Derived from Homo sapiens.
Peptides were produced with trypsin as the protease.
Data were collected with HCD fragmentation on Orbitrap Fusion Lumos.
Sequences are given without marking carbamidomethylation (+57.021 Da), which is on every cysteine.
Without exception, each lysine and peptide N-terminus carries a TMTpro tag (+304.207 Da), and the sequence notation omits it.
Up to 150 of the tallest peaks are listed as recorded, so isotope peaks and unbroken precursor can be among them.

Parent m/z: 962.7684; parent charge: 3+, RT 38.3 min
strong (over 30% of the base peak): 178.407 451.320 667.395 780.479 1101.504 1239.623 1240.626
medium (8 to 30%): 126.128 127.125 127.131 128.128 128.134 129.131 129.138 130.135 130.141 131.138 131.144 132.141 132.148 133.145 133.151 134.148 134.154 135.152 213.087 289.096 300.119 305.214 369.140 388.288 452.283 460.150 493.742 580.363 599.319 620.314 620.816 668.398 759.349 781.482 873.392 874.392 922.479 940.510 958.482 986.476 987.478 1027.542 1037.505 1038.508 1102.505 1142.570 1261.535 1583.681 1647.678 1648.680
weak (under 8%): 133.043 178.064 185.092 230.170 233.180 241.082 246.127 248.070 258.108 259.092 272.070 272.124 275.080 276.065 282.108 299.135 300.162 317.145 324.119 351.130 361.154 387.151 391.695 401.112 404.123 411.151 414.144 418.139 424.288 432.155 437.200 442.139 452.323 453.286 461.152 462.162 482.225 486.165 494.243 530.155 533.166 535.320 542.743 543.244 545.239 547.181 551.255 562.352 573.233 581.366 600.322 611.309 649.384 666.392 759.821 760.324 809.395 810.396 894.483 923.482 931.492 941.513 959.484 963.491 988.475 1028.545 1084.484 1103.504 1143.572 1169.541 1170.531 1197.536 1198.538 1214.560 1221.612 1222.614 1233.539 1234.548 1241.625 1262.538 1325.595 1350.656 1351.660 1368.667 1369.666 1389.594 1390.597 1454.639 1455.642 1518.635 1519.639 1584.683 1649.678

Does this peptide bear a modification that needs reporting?
Yes, report oxidation on M2.

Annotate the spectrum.
- y1, 451.320
- y2, 580.363
- y3, 667.395
- y4, 780.479
- y5, 940.510
- y6, 1027.542
- y7, 1142.570
- y8, 1239.623
- y8^2, 620.314
- y9, 1368.667
- b1, 452.283
- b2, 599.319
- b3, 759.349
- b4, 873.392
- b5, 986.476
- b6, 1101.504
- b7, 1261.535
- b8, 1389.594
- b9, 1518.635
- b10, 1647.678
- y2-H2O, 562.352
- y3-H2O, 649.384
- y8-H2O, 1221.612
- y8-H2O^2, 611.309
- y9-H2O, 1350.656
- b2-CH4SO, 535.320
- b4-CH4SO, 809.395
- b5-CH4SO, 922.479
- b6-CH4SO, 1037.505
- b6-NH3, 1084.484
- b7-CH4SO, 1197.536
- b8-CH4SO, 1325.595
- b9-CH4SO, 1454.639
- b10-CH4SO, 1583.681
- a1, 424.288
- a5, 958.482
- a7, 1233.539
- internal-PD-CO, 185.092
- internal-PD, 213.087
- internal-EE-H2O, 241.082
- internal-SC, 248.070
- internal-QE, 258.108
- internal-EE, 259.092
- internal-CN, 275.080
- internal-DC, 276.065
- internal-PDS-H2O, 282.108
- internal-CQ, 289.096
- internal-PDS, 300.119
- internal-SCI, 361.154
- internal-QEE-H2O, 369.140
- internal-QEE, 387.151
- internal-DCQ, 404.123
- internal-CQE, 418.139
- internal-PDSC, 460.150
- internal-DCQE, 533.166
- internal-CQEE, 547.181
- internal-PDSCI, 573.233
- immonium C(cam), 133.043
- cleaved tag, 305.214
- tag reporter, 126.128
- tag reporter, 127.125
- tag reporter, 127.131
- tag reporter, 128.128
- tag reporter, 128.134
- tag reporter, 129.131
- tag reporter, 129.138
- tag reporter, 130.135
- tag reporter, 130.141
- tag reporter, 131.138
- tag reporter, 131.144
- tag reporter, 132.141
- tag reporter, 132.148
- tag reporter, 133.145
- tag reporter, 133.151
- tag reporter, 134.148
- tag reporter, 134.154
- tag reporter, 135.152
- y1 iso1, 452.323
- b1 iso1, 453.286
- internal-PDSC iso1, 461.152
- y2 iso1, 581.366
- b2 iso1, 600.322
- y8^2 iso1, 620.816
- y3 iso1, 668.398
- y4 iso1, 781.482
- b4-CH4SO iso1, 810.396
- b4 iso1, 874.392
- b5-CH4SO iso1, 923.482
- y5 iso1, 941.513
- a5 iso1, 959.484
- b5 iso1, 987.478
- b5 iso2, 988.475
- y6 iso1, 1028.545
- b6-CH4SO iso1, 1038.508
- b6 iso1, 1102.505
- b6 iso2, 1103.504
- y7 iso1, 1143.572
- b7-CH4SO iso1, 1198.538
- y8-H2O iso1, 1222.614
- a7 iso1, 1234.548
- y8 iso1, 1240.626
- y8 iso2, 1241.625
- b7 iso1, 1262.538
- y9-H2O iso1, 1351.660
- y9 iso1, 1369.666
- b8 iso1, 1390.597
- b9-CH4SO iso1, 1455.642
- b9 iso1, 1519.639
- b10-CH4SO iso1, 1584.683
- b10 iso1, 1648.680
- b10 iso2, 1649.678

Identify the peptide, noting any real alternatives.
FM(ox)CNLDCQEEPDSCISEK
Confidence in the match: 99%

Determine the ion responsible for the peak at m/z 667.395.
The m/z 667.395 peak is y3, meaning the last 3 residues (SEK), charge 1+.

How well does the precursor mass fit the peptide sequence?
Computed m/z 962.7685, giving -0.1 ppm error.

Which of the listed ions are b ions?
b1, b2, b3, b4, b5, b6, b7, b8, b9 and b10.